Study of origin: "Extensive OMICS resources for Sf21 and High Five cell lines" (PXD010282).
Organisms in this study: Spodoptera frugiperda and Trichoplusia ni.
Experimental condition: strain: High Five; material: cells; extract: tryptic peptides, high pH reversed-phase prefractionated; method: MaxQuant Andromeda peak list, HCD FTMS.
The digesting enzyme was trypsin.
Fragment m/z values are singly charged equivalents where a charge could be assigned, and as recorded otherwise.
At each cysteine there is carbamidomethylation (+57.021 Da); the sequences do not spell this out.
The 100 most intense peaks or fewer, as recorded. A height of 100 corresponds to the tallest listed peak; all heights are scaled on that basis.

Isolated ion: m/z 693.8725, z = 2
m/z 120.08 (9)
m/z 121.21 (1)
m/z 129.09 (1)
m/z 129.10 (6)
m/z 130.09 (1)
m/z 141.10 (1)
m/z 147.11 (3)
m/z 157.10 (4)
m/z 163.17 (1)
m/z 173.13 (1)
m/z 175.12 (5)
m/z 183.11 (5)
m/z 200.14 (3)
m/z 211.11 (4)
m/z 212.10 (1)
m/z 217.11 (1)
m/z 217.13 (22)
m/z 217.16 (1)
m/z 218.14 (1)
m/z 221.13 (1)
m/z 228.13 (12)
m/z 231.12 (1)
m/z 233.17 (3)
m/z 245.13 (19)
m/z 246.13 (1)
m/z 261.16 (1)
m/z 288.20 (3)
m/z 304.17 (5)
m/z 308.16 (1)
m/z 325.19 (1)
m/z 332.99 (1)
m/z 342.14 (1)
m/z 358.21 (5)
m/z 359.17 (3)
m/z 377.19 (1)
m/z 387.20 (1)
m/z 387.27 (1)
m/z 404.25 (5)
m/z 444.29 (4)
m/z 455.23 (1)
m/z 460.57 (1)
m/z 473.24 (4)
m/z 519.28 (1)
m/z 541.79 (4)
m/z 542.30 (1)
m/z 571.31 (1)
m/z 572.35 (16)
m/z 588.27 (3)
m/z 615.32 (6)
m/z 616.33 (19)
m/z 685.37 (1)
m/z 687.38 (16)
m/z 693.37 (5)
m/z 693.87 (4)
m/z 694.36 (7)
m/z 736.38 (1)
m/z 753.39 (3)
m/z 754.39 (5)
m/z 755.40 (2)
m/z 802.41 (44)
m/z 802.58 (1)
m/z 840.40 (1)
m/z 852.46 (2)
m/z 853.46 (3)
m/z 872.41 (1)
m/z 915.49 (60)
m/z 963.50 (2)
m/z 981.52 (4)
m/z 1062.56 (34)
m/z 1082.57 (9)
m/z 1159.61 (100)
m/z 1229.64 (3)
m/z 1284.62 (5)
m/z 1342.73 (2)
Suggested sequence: LNPFLDDQGVLR, probability 99%
Modifications: none; Elemental formula: C62H99N17O19; Intensity explained: 76%; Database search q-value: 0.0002; Protein's organism: Trichoplusia ni; Observed mass: 1385.730 Da; Order not shown by the fragments: L1-N2
Interpreted peaks:
175.12: y1
288.20: y2
387.27: y3
444.29: y4
572.35: y5
687.38: y6
802.41: y7
915.49: y8
1062.56: y9
1159.61: y10
228.13: b2
325.19: b3
571.31: y10-H2O++
211.11: b2-NH3
308.16: b3-NH3
455.23: b4-NH3
200.14: a2
685.37: precursor-NH3++
129.10: int GV-CO
157.10: int GV
212.10: int NP
217.13: int PF-CO
233.17: int FL-CO
245.13: int PF
261.16: int FL
358.21: int PFL
359.17: int NPF
473.24: int PFLD
588.27: int PFLDD
120.08: imm F
218.14: int PF-CO 13C
246.13: int PF 13C